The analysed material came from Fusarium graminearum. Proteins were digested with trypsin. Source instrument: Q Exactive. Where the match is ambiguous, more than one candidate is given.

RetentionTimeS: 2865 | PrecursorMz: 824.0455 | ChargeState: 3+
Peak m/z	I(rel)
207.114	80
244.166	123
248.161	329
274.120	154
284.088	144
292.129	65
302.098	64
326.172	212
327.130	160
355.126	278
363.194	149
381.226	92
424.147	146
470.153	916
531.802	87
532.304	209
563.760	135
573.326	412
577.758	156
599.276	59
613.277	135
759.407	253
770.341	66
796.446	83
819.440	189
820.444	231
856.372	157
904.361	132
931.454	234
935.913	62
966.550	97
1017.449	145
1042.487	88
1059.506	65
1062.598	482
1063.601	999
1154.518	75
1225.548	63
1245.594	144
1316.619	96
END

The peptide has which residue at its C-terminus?
K (lysine).

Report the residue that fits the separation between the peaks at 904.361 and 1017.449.
Gap of 113.088 observed, consistent with residue mass 113.084 for leucine or isoleucine (L/I).

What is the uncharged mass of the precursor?
2469.115 Da. Working: subtract the proton mass 1.00728 from the m/z, then multiply by 3.

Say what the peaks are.
207.114 a2
248.161 y2
274.120 b3-H2O
292.129 b3
326.172 int. PLD
573.326 y5
577.758 b10++
613.277 b11++
759.407 y6
770.341 b13++
856.372 b15++
904.361 b8
931.454 y8
1017.449 b9
1042.487 y9-NH3
1059.506 y9
1154.518 b10
1225.548 b11
1245.594 y10
1316.619 y11

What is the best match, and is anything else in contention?
FSGVC(+57.02)HTDLHAWQGDWPLDTK
Confidence in the match: 99%